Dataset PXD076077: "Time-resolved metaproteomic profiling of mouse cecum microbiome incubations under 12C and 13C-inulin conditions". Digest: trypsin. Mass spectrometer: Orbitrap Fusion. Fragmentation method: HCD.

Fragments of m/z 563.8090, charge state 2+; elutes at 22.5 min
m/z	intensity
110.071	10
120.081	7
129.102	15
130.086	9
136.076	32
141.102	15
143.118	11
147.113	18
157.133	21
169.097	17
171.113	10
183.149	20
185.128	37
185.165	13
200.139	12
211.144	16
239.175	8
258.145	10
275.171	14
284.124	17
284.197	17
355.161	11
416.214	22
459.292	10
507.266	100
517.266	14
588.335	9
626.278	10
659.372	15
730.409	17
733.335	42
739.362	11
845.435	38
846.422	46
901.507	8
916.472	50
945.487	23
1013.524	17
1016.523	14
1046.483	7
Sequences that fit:
1. LPADAAEAIQK [99%]
Theoretical neutral mass: 1125.6030 Da; Error: +0.4 ppm; Backbone bonds with an ion: 10 of 10; Residues whose order the peaks leave open: none
Matched peaks: y1 at 147.113; y2 at 275.171; y4 at 459.292; y5 at 588.335; y6 at 659.372; y7 at 730.409; y8 at 845.435; y9 at 916.472; y10 at 1013.524; y10^2+ at 507.266; b2 at 211.144; b8 at 739.362; y1-H2O at 129.102; y1-NH3 at 130.086; y2-NH3 at 258.145; a2 at 183.149; int(PA-CO) at 141.102; int(AI-CO) at 157.133; int(PA) at 169.097; int(AI) at 185.128; int(PAD) at 284.124; int(PADA) at 355.161